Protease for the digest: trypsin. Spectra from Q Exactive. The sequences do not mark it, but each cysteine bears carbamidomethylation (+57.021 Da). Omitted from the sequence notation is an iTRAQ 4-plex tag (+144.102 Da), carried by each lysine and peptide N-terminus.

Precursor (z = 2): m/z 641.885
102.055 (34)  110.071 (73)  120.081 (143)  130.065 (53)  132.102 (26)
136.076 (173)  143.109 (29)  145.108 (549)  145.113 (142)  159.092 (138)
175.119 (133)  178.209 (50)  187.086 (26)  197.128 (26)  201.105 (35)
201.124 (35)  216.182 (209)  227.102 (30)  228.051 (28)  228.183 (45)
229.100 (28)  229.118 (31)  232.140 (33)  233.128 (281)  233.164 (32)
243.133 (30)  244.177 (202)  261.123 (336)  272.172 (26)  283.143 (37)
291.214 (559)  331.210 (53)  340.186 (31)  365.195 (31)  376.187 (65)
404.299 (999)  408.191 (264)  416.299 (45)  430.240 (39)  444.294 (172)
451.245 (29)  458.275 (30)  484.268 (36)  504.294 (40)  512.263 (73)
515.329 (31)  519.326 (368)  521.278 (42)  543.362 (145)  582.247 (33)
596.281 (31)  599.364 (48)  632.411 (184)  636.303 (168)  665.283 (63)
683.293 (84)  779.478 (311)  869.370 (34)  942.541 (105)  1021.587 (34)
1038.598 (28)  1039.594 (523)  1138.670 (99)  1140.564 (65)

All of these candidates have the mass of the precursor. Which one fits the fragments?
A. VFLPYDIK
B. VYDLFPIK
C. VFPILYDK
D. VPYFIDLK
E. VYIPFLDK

D, which is VPYFIDLK.

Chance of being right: 99%
Fragment assignments: 120.081 (Imm-F); 136.076 (Imm-Y); 145.108 (whole tag); 201.124 (internal-ID-CO); 216.182 (a1+); 229.118 (internal-ID); 233.128 (internal-PY-CO); 244.177 (b1+); 261.123 (internal-PY); 291.214 (y1+); 376.187 (internal-FID); 404.299 (y2+); 408.191 (internal-PYF); 504.294 (b3+); 519.326 (y3+); 521.278 (internal-PYFI); 632.411 (y4+); 636.303 (internal-PYFID); 779.478 (y5+); 942.541 (y6+); 1021.587 (y7-H2O+); 1039.594 (y7+)